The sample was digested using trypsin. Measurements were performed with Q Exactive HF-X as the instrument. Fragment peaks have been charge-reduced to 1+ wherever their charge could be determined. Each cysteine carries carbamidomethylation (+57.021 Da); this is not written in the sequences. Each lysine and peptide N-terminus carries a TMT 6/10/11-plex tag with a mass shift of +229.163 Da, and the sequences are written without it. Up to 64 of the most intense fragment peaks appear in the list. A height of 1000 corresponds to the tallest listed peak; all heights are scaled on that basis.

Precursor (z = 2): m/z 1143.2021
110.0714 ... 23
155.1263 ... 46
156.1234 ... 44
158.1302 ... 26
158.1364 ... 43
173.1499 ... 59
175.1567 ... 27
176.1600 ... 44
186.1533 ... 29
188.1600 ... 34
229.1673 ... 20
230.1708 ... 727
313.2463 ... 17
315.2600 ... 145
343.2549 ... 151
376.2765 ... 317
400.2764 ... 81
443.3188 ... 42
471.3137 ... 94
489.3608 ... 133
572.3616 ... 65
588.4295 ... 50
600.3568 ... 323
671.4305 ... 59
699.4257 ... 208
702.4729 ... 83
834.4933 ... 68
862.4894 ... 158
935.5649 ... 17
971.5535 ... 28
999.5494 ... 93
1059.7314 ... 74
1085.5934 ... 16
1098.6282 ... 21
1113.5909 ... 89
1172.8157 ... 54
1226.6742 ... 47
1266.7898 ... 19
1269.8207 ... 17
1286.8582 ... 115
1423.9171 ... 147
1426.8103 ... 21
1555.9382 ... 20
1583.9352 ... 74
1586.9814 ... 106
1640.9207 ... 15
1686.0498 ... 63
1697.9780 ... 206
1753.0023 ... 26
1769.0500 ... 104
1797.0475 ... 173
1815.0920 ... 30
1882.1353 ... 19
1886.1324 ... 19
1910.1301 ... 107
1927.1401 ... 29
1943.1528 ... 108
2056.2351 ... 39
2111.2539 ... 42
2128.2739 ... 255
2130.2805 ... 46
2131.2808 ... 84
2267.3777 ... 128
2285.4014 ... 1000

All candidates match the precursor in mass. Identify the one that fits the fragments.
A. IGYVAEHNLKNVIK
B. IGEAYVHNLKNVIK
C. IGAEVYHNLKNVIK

C, IGAEVYHNLKNVIK. Match counts for b and y ions: 20 for A, 22 for B and 26 for C.

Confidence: high, 99%
Peak identities:
* 376.28 = y1
* 489.36 = y2
* 588.43 = y3
* 702.47 = y4
* 1059.73 = y5
* 1172.82 = y6
* 1286.86 = y7
* 1423.92 = y8
* 1586.98 = y9
* 1686.05 = y10
* 1815.09 = y11
* 1886.13 = y12
* 1943.15 = y13
* 343.25 = b1
* 400.28 = b2
* 471.31 = b3
* 600.36 = b4
* 699.43 = b5
* 862.49 = b6
* 999.55 = b7
* 1113.59 = b8
* 1226.67 = b9
* 1583.94 = b10
* 1697.98 = b11
* 1797.05 = b12
* 1910.13 = b13
* 1269.82 = y7-NH3
* 315.26 = a1
* 443.32 = a3
* 572.36 = a4
* 671.43 = a5
* 834.49 = a6
* 971.55 = a7
* 1085.59 = a8
* 1555.94 = a10
* 1769.05 = a12
* 1882.14 = a13
* 2285.40 = precursor
* 110.07 = H immonium
* 230.17 = whole tag